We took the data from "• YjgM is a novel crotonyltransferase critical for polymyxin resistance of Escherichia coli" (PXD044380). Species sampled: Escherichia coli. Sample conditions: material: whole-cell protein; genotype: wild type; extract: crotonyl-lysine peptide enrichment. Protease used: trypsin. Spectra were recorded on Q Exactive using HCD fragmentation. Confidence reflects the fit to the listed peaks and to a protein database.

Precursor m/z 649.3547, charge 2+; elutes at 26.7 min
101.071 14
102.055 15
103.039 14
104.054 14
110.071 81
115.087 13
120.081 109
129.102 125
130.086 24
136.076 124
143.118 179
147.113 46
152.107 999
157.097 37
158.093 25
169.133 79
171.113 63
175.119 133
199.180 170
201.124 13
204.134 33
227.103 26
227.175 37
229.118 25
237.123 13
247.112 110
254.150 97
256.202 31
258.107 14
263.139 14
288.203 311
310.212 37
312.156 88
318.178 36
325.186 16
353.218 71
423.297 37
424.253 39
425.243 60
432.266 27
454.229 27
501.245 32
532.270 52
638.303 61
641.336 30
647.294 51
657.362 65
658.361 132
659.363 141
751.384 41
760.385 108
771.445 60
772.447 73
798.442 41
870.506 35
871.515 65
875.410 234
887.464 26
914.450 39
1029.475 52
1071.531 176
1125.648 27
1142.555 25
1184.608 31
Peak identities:
175.119 → y1 +R
288.203 → y2 +I
532.270 → y4 +ED
647.294 → y5 +D
760.385 → y6 +L
875.410 → y7 +D
1071.531 → y8 +K[Crotonyl]
1184.608 → y9 +L
227.175 → b2 +IL
423.297 → b3 +K[Crotonyl]
158.093 → y1-NH3
199.180 → a2
102.055 → immonium E
Top candidate: ILK[Crotonyl]DLDEDIR
Estimated probability: 99%
Alternative assignments: none found
Elemental formula: C57H96N14O20; Mass error: +1.8 ppm; Backbone bonds with an ion: 8 of 9; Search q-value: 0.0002; Protein match: Hypoxanthine phosphoribosyltransferase (hpt, P0A9M2); Residues: 82-91; Order taken from the database: E7-D8
Probably co-isolated: GVIDYLHYYR, charge 2, m/z 649.83; its peaks: b2 157.097, y3 501.245, y4 638.303, y5 751.384, y6 914.450, y7 1029.475, y8 1142.555